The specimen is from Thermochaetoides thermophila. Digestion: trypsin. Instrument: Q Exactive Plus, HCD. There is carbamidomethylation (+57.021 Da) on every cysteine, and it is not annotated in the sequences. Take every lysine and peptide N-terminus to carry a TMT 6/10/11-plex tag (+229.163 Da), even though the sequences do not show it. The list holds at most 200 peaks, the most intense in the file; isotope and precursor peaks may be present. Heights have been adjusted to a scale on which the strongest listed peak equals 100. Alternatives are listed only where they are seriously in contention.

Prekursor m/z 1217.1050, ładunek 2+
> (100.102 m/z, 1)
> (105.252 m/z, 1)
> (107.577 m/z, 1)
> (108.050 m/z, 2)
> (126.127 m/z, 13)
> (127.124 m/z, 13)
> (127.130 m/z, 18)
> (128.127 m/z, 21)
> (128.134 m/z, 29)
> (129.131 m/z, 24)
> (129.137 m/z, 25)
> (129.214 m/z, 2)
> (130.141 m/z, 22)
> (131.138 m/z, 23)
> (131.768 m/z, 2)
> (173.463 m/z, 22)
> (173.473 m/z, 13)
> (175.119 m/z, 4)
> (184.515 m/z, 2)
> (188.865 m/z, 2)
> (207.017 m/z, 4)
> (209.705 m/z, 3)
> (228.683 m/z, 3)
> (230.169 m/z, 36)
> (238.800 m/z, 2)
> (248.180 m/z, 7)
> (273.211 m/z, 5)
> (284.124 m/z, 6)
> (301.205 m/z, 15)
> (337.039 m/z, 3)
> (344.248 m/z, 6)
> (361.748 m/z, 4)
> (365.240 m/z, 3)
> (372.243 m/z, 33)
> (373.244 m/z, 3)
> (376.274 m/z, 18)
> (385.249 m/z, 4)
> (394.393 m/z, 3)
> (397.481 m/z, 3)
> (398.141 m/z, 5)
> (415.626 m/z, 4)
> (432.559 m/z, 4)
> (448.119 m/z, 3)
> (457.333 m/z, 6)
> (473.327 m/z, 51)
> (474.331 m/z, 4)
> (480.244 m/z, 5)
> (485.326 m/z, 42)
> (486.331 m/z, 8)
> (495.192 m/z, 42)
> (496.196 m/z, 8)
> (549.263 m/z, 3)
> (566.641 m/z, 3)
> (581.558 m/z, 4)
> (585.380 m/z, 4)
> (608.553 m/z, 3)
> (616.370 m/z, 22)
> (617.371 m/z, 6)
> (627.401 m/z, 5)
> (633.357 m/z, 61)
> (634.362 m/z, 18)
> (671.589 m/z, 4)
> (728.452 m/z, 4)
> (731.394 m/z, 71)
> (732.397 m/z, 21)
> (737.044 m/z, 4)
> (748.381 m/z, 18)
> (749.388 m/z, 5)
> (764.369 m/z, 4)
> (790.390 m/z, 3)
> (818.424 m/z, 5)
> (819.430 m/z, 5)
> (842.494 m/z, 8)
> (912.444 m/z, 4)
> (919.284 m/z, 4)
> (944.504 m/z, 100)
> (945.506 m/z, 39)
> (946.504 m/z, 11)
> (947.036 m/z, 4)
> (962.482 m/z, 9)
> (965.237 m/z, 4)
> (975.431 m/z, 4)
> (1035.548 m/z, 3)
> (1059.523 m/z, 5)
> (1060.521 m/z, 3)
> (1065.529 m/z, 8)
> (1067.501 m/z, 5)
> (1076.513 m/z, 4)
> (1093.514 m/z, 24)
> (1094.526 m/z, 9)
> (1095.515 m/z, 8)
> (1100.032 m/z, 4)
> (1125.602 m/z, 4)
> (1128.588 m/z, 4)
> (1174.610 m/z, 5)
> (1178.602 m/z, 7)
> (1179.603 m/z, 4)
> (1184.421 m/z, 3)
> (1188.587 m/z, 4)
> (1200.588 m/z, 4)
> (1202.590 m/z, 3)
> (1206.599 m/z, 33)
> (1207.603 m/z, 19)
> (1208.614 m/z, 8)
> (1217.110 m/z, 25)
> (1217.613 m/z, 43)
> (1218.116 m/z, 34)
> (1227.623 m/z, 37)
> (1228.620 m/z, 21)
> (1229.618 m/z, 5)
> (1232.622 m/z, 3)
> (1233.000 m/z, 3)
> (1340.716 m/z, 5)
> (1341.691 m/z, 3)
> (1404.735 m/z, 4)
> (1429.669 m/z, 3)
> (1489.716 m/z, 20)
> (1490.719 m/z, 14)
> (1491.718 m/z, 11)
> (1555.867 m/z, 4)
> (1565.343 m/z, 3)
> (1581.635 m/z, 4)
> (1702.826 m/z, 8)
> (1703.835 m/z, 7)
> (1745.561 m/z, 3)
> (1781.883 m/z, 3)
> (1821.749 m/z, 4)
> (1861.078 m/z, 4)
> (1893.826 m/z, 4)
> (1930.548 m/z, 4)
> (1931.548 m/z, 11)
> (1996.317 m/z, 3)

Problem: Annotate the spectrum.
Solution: 944.50 -> y(6) | 731.39 -> b(5) | 633.36 -> y(3) | 473.33 -> y(2) | 1217.61 -> precursor²⁺ iso1 | 485.33 -> b(3) | 945.51 -> y(6) iso1 | 1227.62 -> y(9) | 230.17 -> whole tag | 1218.12 -> precursor²⁺ iso2 | 372.24 -> b(2) | 1206.60 -> b(10) | 128.13 -> tag reporter | 1217.11 -> precursor²⁺ | 129.14 -> tag reporter | 1093.51 -> b(9) | 129.13 -> tag reporter | 131.14 -> tag reporter | 130.14 -> tag reporter | 616.37 -> b(4) | 128.13 -> tag reporter | 1228.62 -> y(9) iso1 | 732.40 -> b(5) iso1 | 1489.72 -> b(13) | 1207.60 -> b(10) iso1 | 127.13 -> tag reporter | 634.36 -> y(3) iso1 | 376.27 -> y(1) | 748.38 -> y(4) | 301.21 -> b(1) | 1490.72 -> b(13) iso1 | 126.13 -> tag reporter | 127.12 -> tag reporter | 946.50 -> y(6) iso2 | 1491.72 -> b(13) iso2 | 962.48 -> b(8) | 1094.53 -> b(9) iso1 | 486.33 -> b(3) iso1 | 1208.61 -> b(10) iso2 | 1702.83 -> y(14) | 1065.53 -> a(9) | 1703.84 -> y(14) iso1 | 1178.60 -> a(10) | 457.33 -> a(3) | 284.12 -> PAD internal | 344.25 -> a(2) | 617.37 -> b(4) iso1 | 749.39 -> y(4) iso1 | 818.42 -> b(6) | 819.43 -> b(6) iso1 | 1059.52 -> y(7) | 273.21 -> a(1) | 1229.62 -> y(9) iso2 | 480.24 -> PADPV internal | 1188.59 -> b(10)-H2O | 474.33 -> y(2) iso1 | 1179.60 -> a(10) iso1 | 1060.52 -> y(7) iso1 | 373.24 -> b(2) iso1

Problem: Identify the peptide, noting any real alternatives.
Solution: AAIMN(+0.98)SGSMIPADPVDCPK
Est. probability: 0.90

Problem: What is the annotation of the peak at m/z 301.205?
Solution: At m/z 301.205: b(1), corresponding to the first residue (A), charge 1+.

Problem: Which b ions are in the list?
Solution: b1, b2, b3, b4, b5, b6, b8, b9, b10 and b13.

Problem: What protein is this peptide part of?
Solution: Carboxylic ester hydrolase (CTHT_0020750, G0S3E7, Chaetomium thermophilum), residues 266 to 284.